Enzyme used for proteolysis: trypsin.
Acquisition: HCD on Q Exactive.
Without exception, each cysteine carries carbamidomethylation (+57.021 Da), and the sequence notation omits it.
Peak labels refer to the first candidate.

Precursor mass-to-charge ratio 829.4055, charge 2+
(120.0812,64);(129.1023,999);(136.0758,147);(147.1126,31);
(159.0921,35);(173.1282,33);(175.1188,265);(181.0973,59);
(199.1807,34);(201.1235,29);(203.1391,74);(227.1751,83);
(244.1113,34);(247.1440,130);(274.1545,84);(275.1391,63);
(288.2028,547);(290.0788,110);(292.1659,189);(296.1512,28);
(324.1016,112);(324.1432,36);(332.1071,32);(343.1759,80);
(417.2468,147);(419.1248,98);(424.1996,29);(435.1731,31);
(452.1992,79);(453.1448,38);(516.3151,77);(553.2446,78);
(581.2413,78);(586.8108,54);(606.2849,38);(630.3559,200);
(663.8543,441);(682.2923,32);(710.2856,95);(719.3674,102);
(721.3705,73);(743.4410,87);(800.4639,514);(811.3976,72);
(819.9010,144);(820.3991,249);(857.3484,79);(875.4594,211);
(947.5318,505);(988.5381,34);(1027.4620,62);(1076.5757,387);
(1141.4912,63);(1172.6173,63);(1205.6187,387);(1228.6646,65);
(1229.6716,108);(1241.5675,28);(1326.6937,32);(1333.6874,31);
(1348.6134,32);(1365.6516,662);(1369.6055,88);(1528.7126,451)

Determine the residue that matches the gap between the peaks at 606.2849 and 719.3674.
Measured gap 113.0825 versus residue mass 113.0841: a match to leucine or isoleucine (L/I).

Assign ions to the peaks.
175.1188 y1 +R
606.2849 y5
719.3674 y6 +L
875.4594 y8 +GV
988.5381 y9 +I
1172.6173 y11 +PS
586.8108 y11++
1229.6716 y12 +G
1326.6937 y13 +P
663.8543 y13++
721.3705 y14++ +D
332.1071 b3 +SED
820.3991 parent-H2O++

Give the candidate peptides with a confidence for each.
1) SEDPGPSIGVLTSENR: 0.95
Looks chimeric with: KYCEEFGLNVEIR/2 at m/z 828.91, with y2 288.2028, b2 292.1659, y3 417.2468, b3 452.1992, y4 516.3151, b4 581.2413, y5 630.3559, b5 710.2856, y6 743.4410, y7 800.4639, b6 857.3484, y8 947.5318, y9 1076.5757, b9 1141.4912, y10 1205.6187, y11 1365.6516, b11 1369.6055, y12 1528.7126